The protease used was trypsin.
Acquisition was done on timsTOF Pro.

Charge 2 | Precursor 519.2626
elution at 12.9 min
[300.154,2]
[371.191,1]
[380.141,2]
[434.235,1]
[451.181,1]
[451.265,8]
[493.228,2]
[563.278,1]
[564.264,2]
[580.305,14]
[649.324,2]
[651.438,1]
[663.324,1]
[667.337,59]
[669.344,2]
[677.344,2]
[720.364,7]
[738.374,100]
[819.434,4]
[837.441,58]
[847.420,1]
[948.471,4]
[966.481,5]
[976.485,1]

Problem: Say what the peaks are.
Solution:
| m/z | ion |
|---|---|
| 300.154 | b3 |
| 371.191 | b4 |
| 380.141 | int. SEY |
| 434.235 | y3-NH3 |
| 451.181 | int. ASEY |
| 451.265 | y3 |
| 493.228 | int. SEYL |
| 563.278 | y4-NH3 |
| 580.305 | y4 |
| 649.324 | y5-H2O |
| 667.337 | y5 |
| 720.364 | y6-H2O |
| 738.374 | y6 |
| 819.434 | y7-H2O |
| 837.441 | y7 |
| 948.471 | y8-H2O |
| 966.481 | y8 |

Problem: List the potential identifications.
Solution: AEVASEYLR - 99%